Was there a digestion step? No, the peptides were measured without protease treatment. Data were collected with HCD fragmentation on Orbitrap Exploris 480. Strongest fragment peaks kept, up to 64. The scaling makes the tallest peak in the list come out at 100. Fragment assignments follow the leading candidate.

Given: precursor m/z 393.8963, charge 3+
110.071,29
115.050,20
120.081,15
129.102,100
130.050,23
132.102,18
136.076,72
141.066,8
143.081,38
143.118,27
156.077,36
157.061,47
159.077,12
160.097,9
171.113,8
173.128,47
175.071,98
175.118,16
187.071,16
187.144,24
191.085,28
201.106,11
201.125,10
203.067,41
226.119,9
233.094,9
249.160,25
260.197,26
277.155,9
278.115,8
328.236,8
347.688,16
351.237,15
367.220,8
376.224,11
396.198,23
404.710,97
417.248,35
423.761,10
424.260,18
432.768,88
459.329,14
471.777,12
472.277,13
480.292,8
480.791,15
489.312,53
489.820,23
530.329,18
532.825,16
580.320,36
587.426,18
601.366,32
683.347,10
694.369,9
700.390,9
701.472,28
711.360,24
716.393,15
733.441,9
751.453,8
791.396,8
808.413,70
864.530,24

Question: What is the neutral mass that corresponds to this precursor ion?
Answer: The m/z less the proton mass (1.00728), all multiplied by 3, is 1178.667 Da.

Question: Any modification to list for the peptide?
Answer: No.

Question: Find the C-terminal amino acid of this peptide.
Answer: L/I, that is, leucine or isoleucine.

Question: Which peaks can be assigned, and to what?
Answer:
132.102	y1 +L
260.197	y2 +K
459.329	y4 +AK
587.426	y5 +K
701.472	y6 +N
351.237	y6++
864.530	y7 +Y
432.768	y7++
489.312	y8++ +L
532.825	y9++ +S
203.067	b2 +DS
175.071	a2
328.236	int. KAK
136.076	imm Y

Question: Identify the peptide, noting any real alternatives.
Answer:
* DSLYNKAKKL, high, 99%

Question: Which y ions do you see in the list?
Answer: y1, y2, y4, y5, y6, y7, y8 and y9.

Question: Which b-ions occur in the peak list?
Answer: b2.

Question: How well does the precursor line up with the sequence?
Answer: Calculated m/z 393.8959 implies an error of +1.0 ppm.